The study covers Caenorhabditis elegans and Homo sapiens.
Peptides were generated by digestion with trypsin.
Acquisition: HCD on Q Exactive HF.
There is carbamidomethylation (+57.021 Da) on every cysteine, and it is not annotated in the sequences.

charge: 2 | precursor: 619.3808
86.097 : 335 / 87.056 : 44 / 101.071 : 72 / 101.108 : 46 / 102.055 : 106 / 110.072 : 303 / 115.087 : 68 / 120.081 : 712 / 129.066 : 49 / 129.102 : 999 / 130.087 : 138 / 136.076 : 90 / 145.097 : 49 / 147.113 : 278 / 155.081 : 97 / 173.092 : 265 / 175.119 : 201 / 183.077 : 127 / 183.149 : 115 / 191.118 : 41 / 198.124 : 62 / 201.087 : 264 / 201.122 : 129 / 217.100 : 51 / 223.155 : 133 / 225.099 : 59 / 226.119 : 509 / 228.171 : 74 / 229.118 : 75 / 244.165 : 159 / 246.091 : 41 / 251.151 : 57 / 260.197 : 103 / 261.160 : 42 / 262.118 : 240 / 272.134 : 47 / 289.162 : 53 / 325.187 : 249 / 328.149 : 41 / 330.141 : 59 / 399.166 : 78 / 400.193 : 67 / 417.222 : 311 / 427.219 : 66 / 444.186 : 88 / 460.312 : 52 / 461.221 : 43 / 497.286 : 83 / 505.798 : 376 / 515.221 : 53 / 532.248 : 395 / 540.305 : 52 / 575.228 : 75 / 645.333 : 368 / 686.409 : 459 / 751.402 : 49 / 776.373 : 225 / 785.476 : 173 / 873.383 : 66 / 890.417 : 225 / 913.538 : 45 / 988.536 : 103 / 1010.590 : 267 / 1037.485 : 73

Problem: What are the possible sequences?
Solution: KVPQVPETVLK
Assignment confidence: 0.99

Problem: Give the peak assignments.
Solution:
* 86.097 = immonium L/I
* 101.071 = immonium Q
* 101.108 = a1
* 102.055 = immonium E
* 129.102 = y1-H2O
* 130.087 = y1-NH3
* 147.113 = y1
* 228.171 = b2
* 260.197 = y2
* 325.187 = internal VPQ
* 328.149 = internal PET
* 427.219 = internal VPET
* 460.312 = y4
* 497.286 = y9-NH3^2
* 505.798 = y9^2
* 540.305 = internal PETVL
* 686.409 = y6
* 785.476 = y7
* 913.538 = y8
* 1010.590 = y9
Probably co-isolated: EAFNMIDQNR, charge 2, m/z 619.29; its peaks: y1 175.119, b2 201.087, y2 289.162, y3 417.222, y4 532.248, y5 645.333, y6 776.373, y7 890.417, y8 1037.485